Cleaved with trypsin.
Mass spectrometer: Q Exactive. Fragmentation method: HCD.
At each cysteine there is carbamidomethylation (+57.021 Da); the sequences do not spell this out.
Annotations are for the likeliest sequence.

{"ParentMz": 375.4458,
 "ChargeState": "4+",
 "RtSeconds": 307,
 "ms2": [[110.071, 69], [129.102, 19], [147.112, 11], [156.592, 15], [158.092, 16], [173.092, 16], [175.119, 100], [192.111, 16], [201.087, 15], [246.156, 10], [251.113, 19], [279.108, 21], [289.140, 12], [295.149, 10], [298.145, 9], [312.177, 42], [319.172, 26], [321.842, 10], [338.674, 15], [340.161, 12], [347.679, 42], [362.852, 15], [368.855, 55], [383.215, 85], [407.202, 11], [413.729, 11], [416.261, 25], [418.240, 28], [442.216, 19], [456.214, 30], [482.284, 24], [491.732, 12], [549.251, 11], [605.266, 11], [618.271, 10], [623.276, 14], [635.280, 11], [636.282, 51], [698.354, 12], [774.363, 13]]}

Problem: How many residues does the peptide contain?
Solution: The peptide is 13 residues long.

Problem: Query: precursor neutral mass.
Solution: It is 1497.754 Da, since (m/z − 1.00728) × 4 gives that value.

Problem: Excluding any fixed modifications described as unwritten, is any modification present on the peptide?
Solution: No, none.

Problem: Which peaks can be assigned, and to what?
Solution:
H immonium	110.071
y1-NH3	158.092
y1	175.119
y3	319.172
y4	418.240
b12+++	442.216
b7++	456.214
b8++	491.732
b6	774.363

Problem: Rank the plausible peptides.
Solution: RVEHHDHAVVSGR 0.99